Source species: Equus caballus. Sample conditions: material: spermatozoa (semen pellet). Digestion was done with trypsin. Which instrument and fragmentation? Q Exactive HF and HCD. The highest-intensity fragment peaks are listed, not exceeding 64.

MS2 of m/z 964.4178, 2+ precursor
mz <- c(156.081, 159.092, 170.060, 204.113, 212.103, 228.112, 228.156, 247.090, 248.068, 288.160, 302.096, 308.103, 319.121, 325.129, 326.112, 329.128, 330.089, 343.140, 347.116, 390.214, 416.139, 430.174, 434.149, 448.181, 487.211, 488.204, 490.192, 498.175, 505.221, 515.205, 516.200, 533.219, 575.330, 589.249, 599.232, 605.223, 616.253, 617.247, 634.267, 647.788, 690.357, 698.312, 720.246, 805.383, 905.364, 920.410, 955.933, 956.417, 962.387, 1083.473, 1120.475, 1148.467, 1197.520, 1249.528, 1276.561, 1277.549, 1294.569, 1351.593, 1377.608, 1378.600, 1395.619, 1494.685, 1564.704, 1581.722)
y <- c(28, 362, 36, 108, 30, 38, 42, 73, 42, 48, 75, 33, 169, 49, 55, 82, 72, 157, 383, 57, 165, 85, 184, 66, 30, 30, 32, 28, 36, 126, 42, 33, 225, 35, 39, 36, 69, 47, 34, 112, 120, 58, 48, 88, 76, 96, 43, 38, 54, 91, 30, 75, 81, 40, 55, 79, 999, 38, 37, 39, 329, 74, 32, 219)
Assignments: y(10) at 1294.569, b(2) at 347.116, immonium W at 159.092, y(11) at 1395.619, y(4) at 575.330, y(13) at 1581.722, b(3) at 434.149, a(2) at 319.121, b(3)-H2O at 416.139, b(4)-H2O at 515.205, y(5) at 690.357, y(10)²⁺ at 647.788, y(7) at 920.410, y(8) at 1083.473, y(6) at 805.383, y(9) at 1197.520, y(10)-NH3 at 1277.549, y(12) at 1494.685, b(5)-H2O at 616.253, y(11)²⁺ at 698.312, y(3) at 390.214, y(10)-H2O at 1276.561, internal PNYDDD at 720.246, internal C(+57.02)S at 248.068, y(11)-NH3 at 1378.600, y(11)-H2O at 1377.608, internal PNYDD at 605.223, a(4) at 505.221, b(5) at 634.267, b(4) at 533.219, internal PNYD at 490.192, y(13)-NH3 at 1564.704, internal PN at 212.103
Likeliest peptide: WC(+57.02)SVTPNYDDDK(+57.02)GWK - 75%; or another sequence or form - 25%
Measured neutral mass: 1926.821 Da